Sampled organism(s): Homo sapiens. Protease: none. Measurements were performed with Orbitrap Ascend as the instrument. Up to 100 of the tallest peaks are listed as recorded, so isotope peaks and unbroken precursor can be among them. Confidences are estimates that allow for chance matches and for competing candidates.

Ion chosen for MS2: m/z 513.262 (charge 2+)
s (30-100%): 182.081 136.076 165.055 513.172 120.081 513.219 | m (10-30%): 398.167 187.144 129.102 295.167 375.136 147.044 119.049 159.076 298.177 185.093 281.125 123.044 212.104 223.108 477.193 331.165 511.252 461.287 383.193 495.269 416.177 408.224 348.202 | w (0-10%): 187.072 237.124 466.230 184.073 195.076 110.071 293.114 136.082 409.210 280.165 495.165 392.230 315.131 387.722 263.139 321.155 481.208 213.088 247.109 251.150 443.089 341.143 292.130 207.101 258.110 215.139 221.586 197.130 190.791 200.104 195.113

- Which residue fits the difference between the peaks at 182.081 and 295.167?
  The peaks are 113.086 apart, matching leucine or isoleucine (L/I) with residue mass 113.084.

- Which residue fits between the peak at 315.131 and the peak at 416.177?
  The peaks are 101.046 apart, matching threonine (T) with residue mass 101.048.

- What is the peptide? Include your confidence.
  GEQTITTLY (high, 99%)

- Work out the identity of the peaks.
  {"136.076": "immonium Y", "159.076": "a2", "182.081": "y1", "187.072": "b2", "295.167": "y2", "315.131": "b3", "398.167": "b4-H2O", "416.177": "b4", "511.252": "b5-H2O"}

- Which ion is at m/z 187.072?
  m/z: 187.072 | Ion: b2 | Description: the first 2 residues (GE), charge 1+

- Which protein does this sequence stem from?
  Nck-associated protein 1-like (NCKAP1L, P55160), residues 781 to 789.

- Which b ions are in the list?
  b2, b3 and b4.